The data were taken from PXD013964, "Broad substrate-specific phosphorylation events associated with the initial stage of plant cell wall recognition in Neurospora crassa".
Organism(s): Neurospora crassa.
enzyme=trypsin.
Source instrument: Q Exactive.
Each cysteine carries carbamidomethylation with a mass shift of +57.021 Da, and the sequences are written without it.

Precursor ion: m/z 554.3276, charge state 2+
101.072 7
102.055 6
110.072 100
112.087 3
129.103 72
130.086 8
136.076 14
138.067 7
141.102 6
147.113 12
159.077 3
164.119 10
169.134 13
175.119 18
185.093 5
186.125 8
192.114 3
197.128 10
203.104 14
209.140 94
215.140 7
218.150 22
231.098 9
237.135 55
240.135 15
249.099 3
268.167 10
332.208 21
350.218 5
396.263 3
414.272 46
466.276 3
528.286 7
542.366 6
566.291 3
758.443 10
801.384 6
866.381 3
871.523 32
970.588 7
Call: HVLSEKPVAK, almost certain
Formula: C50H86N14O14
Calculated monoisotopic mass: 1106.6448 Da
Error: -3.7 ppm
Explained intensity: 78%
Protein: NAD-binding Rossmann fold oxidoreductase (NCU09794, Q7S5Z9)
Location: 108-117
Protein's organism: Neurospora crassa
Order not shown by the fragments: S4-E5, P7-V8
Fragment ions:
mz,ion
147.113,y_1
218.150,y_2
414.272,y_4
542.366,y_5
758.443,y_7
871.523,y_8
970.588,y_9
237.135,b_2
350.218,b_3
566.291,b_5
129.103,y_1-H2O
130.086,y_1-NH3
396.263,y_4-H2O
332.208,b_3-H2O
209.140,a_2
169.134,internal PV-CO
197.128,internal PV
268.167,internal PVA
102.055,immonium E
110.072,immonium H